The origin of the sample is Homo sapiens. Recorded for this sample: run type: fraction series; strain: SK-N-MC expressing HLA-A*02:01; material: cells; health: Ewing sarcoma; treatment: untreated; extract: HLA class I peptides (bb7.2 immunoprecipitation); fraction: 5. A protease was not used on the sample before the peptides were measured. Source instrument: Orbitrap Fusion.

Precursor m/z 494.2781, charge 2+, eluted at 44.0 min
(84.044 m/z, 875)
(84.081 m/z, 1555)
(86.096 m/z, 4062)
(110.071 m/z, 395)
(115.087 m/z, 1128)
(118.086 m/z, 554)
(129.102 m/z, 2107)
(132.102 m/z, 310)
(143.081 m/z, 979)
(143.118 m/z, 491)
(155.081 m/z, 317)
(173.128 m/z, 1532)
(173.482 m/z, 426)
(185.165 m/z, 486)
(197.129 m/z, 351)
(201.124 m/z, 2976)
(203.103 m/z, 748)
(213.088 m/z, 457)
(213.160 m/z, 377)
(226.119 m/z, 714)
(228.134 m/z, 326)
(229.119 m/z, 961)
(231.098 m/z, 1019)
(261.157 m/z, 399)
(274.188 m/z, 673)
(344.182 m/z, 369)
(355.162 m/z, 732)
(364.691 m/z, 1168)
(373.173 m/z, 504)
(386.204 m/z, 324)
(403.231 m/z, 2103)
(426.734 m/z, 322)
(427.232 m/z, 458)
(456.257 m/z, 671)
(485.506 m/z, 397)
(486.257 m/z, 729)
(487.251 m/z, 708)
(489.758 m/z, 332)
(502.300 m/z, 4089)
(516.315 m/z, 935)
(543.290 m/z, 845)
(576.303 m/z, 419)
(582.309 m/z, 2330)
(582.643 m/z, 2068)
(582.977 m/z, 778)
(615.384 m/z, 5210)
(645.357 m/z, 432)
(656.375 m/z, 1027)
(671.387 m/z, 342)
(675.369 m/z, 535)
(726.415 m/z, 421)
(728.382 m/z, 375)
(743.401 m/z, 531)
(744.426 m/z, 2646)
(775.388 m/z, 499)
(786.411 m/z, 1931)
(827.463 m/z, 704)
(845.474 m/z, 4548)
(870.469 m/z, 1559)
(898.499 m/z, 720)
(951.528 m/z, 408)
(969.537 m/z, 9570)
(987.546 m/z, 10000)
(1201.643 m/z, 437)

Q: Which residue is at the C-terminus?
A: The residue is valine (V).

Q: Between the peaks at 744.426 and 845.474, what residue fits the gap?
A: The distance between the peaks is 101.048, which fits the residue mass of threonine (T), 101.048.

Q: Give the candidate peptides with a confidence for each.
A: {"AATEIVERV": 0.99}

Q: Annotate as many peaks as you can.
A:
imm. E-H2O 84.044
imm. L/I 86.096
a2 115.087
y1 118.086
b2 143.081
b3-H2O 226.119
y2 274.188
internal-TEI 344.182
b4-H2O 355.162
b4 373.173
y3-NH3 386.204
y3 403.231
b8-H2O^2 426.734
b5 486.257
y4 502.300
y5 615.384
y6-H2O 726.415
y6 744.426
y7-H2O 827.463
y7 845.474
b8 870.469
y8-H2O 898.499
precursor 987.546

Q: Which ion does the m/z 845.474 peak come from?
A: It is y7 at m/z 845.474: the last 7 residues (TEIVERV), charge 1+.

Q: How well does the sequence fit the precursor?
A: The calculated m/z comes out at 494.2771, for an error of +2.0 ppm.

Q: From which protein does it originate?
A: Vacuolar protein sorting-associated protein 51 homolog (VPS51, Q9UID3), residues 394 to 402.

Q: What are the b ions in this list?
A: b2, b4, b5 and b8.